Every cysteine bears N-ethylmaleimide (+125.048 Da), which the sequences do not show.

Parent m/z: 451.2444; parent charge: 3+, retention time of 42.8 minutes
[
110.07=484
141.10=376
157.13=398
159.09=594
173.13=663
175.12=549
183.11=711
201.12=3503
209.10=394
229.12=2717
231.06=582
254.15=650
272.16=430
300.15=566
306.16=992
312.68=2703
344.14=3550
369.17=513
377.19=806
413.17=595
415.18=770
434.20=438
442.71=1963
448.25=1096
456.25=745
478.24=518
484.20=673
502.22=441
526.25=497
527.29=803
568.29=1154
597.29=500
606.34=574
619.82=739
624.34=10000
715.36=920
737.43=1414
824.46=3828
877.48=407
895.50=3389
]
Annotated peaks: 110.07: imm(H); 201.12: a2; 209.10: int AH; 229.12: b2; 231.06: int DD; 254.15: int LAS-H2O; 272.16: int LAS; 300.15: int DLA; 306.16: int PAH; 312.68: y6^2; 344.14: b3; 377.19: int PAHA; 415.18: int DDLA; 448.25: y9^2; 456.25: y4; 478.24: int PAHAT; 527.29: y5; 597.29: b6-H2O; 606.34: y6-H2O; 619.82: y12^2; 624.34: y6; 737.43: y7; 824.46: y8; 877.48: y9-H2O; 895.50: y9
Likeliest peptide: IDDLASLPAHATK, firm
Formula: C59H98N16O20
Theoretical neutral mass: 1350.7143 Da
Bonds covered: 9 of 12
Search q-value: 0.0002
Measured neutral mass: 1350.711 Da
Order not shown by the fragments: H10-K13

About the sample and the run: Species listed for the study: Yarrowia lipolytica and Rhodotorula toruloides. Conditions of this sample: strain: IFO0880; material: cells; method: label-free data-dependent acquisition, Orbitrap Fusion Lumos. The protease used was trypsin. Fragmentation used: HCD.